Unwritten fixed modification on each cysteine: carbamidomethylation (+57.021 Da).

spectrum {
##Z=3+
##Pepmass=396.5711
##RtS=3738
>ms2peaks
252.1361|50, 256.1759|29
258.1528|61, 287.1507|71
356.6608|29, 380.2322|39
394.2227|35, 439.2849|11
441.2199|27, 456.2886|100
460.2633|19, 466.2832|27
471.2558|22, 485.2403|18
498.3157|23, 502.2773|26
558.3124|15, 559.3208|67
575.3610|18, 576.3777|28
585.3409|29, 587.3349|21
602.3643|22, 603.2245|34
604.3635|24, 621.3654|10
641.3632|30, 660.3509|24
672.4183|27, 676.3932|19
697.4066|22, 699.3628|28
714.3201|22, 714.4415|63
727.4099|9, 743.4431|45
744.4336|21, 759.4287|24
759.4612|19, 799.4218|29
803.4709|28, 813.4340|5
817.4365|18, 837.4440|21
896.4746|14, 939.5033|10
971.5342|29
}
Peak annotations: 585.3409 (y5), 256.1759 (b2 +RV), 456.2886 (b4 +VT), 759.4612 (b6 +FR), 380.2322 (b6(2+))
Proposed sequence: RVVTFRPGQK (confidence 90%)
Elemental formula: C53H90N18O13; Theoretical neutral mass: 1186.6935 Da; Mass error: -1.7 ppm; Species: Escherichia coli; Neutral mass: 1186.691 Da; Order taken from the database: R1-V2, V3-T4, P7-K10

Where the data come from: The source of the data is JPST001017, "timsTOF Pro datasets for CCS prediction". The material is from Escherichia coli. Proteolysis: trypsin. These spectra were measured on timsTOF Pro.